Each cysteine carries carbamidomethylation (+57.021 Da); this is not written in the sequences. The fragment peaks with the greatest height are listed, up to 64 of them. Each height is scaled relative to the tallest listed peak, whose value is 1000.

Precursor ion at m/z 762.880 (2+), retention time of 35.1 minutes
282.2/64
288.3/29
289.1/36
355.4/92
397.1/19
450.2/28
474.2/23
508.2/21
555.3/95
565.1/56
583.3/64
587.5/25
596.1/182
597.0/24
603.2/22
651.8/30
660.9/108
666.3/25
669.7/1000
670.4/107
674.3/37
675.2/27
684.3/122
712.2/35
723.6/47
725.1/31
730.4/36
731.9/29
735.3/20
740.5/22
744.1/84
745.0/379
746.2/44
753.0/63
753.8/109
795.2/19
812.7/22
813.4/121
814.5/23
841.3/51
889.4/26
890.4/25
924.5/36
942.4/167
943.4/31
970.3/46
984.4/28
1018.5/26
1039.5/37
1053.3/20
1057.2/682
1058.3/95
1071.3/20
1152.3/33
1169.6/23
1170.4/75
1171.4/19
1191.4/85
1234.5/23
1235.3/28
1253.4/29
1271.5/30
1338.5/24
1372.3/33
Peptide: GEFK[+6.0201]DEEETVTTK[+6.0201] - firm, 99%
Modifications: a heavy SILAC label on K4 and a heavy SILAC label on K13
Formula: C52[13C]12H101N15O27
Monoisotopic mass: 1523.7394 Da
Explained intensity: 70%
Bonds covered: 10 of 12
Protein's organism: Mus musculus
Measured neutral mass: 1523.745 Da
Order taken from the database: G1-E2, T12-K13
Assignments:
282.2/64 [none]
288.3/29 [none]
289.1/36 [none]
355.4/92 [y3]
397.1/19 [none]
450.2/28 [b4-H2O]
474.2/23 [none]
508.2/21 [none]
555.3/95 [y5]
565.1/56 [b5-H2O]
583.3/64 [b5]
587.5/25 [none]
596.1/182 [y10++]
597.0/24 [none]
603.2/22 [none]
651.8/30 [none]
660.9/108 [y11-H2O++]
666.3/25 [y6-H2O]
669.7/1000 [y11++]
670.4/107 [none]
674.3/37 [none]
675.2/27 [none]
684.3/122 [y6]
712.2/35 [b6]
723.6/47 [none]
725.1/31 [none]
730.4/36 [none]
731.9/29 [none]
735.3/20 [none]
740.5/22 [none]
744.1/84 [none]
745.0/379 [none]
746.2/44 [none]
753.0/63 [none]
753.8/109 [precursor-H2O++]
795.2/19 [y7-H2O]
812.7/22 [none]
813.4/121 [y7]
814.5/23 [y7 isotope]
841.3/51 [b7]
889.4/26 [none]
890.4/25 [none]
924.5/36 [y8-H2O]
942.4/167 [y8]
943.4/31 [y8 isotope]
970.3/46 [b8]
984.4/28 [none]
1018.5/26 [none]
1039.5/37 [y9-H2O]
1053.3/20 [b9-H2O]
1057.2/682 [y9]
1058.3/95 [y9 isotope]
1071.3/20 [b9]
1152.3/33 [none]
1169.6/23 [none]
1170.4/75 [b10]
1171.4/19 [b10 isotope]
1191.4/85 [y10]
1234.5/23 [none]
1235.3/28 [none]
1253.4/29 [b11-H2O]
1271.5/30 [b11]
1338.5/24 [y11]
1372.3/33 [none]

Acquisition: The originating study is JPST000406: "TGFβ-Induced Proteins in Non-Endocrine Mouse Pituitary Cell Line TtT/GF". Sample: Mus musculus. Experimental condition: strain: TtT/GF; material: cultured cells; silac mix: vehicle (light) and SB431542 TGFβ receptor I inhibitor (heavy); fraction: fraction 2. Proteolysis: trypsin. The experiment used LTQ Orbitrap as its mass spectrometer. Expect fragment mass errors of up to 0.5 m/z.